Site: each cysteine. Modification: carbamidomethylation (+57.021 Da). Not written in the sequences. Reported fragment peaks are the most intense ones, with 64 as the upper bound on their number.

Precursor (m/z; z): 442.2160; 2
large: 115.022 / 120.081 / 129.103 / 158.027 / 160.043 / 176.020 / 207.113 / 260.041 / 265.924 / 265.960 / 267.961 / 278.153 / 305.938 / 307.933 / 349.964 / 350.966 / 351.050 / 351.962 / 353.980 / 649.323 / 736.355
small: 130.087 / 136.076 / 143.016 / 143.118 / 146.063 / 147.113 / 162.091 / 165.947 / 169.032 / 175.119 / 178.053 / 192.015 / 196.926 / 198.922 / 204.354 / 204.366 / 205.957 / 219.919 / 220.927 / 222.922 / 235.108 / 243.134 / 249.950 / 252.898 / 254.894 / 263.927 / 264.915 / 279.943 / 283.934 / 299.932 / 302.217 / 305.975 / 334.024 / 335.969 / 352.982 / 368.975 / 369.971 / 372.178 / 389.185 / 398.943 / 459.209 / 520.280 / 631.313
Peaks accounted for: 147.113 = y1; 278.153 = y2; 520.280 = y4; 649.323 = y5; 736.355 = y6; 235.108 = b2; 129.103 = y1-H2O; 130.087 = y1-NH3; 389.185 = y3-H2O; 631.313 = y5-H2O; 207.113 = a2; 372.178 = ELE internal; 459.209 = SELE internal; 120.081 = F immonium
Proposed peptides:
1. FSELEMK (prob. 0.99)
PTMs: none
Calculated monoisotopic mass: 882.4157 Da
Precursor error: +2.0 ppm
Bond coverage: 5 of 6
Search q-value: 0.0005
Protein: BCL-6 corepressor (BCOR, Q6W2J9)
Protein positions: 1023-1029
Organism: Homo sapiens
Order taken from the database: L4-E5

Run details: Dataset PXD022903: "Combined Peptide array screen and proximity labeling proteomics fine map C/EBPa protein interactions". Sample: Homo sapiens. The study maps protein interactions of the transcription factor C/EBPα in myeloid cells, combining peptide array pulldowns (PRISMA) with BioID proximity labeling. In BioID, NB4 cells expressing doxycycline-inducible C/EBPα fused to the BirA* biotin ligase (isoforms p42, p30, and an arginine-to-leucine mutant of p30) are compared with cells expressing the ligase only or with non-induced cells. Sample details: strain: NB4; material: cells; extract: neutravidin pulldown of biotinylated proteins; method: BioID, label-free DDA, Q Exactive HF-X. Digestion protease: trypsin. Note that fragmentation was by HCD.